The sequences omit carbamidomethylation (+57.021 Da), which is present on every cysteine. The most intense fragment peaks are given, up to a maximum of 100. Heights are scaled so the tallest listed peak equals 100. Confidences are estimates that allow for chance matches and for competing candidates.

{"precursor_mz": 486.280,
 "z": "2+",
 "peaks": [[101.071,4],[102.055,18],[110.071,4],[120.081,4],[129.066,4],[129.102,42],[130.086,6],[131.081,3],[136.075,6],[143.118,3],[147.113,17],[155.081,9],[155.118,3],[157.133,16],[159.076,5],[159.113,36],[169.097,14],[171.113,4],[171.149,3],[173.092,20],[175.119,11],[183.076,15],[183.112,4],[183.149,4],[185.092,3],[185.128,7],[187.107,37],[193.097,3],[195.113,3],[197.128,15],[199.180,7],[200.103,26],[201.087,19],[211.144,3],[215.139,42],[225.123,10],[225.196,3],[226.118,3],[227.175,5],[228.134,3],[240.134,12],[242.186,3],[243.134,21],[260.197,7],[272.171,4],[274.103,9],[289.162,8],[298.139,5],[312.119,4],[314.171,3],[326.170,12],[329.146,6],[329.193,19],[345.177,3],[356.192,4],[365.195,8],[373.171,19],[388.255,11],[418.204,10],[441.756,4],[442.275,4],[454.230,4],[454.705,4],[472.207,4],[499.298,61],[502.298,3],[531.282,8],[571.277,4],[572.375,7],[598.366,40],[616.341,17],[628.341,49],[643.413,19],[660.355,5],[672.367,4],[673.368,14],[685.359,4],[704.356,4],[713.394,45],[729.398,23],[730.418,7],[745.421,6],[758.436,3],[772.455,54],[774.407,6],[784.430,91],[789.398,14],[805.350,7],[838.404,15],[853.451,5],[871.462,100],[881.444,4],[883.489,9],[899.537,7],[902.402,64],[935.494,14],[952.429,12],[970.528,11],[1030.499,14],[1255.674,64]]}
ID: AQEAAIGALK, probable, 90%
Formula: C42H74N12O14
Monoisotopic mass: 970.5447 Da
Explained intensity: 17%
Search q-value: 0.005
Precursor neutral mass: 970.545 Da
Stretches of unproven order: A1-Q2, A5-I6, G7-A8
What each peak is: 101.07 imm. Q | 102.06 imm. E | 129.10 y1-H2O | 130.09 y1-NH3 | 147.11 y1 | 183.08 b2-NH3 | 200.10 b2 | 242.19 y2-H2O | 260.20 y2 | 312.12 b3-NH3 | 329.15 b3 | 388.26 y4 | 441.76 y9-H2O(2+) | 572.38 y6 | 643.41 y7 | 772.46 y8 | 883.49 y9-NH3

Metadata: The origin of the sample is Nicotiana benthamiana. Sample details: material: leaf nuclear fractions and isolated Cajal bodies; extract: fluorescence-activated sorted nuclei and particles, crosslink reversed; method: label-free, Orbitrap Exploris 480, top20 HCD; pooled peak list. The digesting enzyme was trypsin. Processing: isotope clusters collapsed and converted to charge 1; other peaks left as measured.